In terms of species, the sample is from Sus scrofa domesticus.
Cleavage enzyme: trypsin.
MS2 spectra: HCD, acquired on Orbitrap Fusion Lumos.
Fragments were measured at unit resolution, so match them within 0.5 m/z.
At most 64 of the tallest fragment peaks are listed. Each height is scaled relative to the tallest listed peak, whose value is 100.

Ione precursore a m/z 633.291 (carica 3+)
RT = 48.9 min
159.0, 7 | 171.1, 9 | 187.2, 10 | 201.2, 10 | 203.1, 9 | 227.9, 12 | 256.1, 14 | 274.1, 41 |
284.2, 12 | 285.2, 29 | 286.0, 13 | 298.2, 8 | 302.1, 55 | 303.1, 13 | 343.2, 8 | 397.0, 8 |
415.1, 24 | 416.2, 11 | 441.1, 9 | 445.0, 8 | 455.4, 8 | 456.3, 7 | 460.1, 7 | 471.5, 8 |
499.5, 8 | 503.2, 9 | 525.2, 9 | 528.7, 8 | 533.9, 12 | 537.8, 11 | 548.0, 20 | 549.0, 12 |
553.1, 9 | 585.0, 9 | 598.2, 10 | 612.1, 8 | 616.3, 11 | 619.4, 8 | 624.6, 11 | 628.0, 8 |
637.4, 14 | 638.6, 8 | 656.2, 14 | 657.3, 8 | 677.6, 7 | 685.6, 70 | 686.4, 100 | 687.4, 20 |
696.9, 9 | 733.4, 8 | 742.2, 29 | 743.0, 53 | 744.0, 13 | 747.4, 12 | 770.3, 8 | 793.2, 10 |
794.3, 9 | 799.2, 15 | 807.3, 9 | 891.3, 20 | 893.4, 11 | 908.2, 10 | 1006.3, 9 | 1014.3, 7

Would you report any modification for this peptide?
Yes. What should be reported: a heavy SILAC label on R16.

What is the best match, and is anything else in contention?
1. DWILPSDYDHAEAEAR[Label:13C(6)15N(4)] [99%]

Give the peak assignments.
159.0 immonium W, 256.1 y2, 274.1 a2, 302.1 b2, 415.1 b3, 553.1 b9++, 585.0 y5 or y10-H2O++, 637.4 y11++, 656.2 y6, 685.6 y12++, 733.4 y13-H2O++, 742.2 y13++, 793.2 y7, 799.2 y14++ or a7, 908.2 y8

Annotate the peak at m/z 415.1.
The signal at m/z 415.1 is annotated b3: the first 3 residues (DWI), charge 1+.

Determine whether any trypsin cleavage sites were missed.
None present.

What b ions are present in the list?
b2, b3 and b9.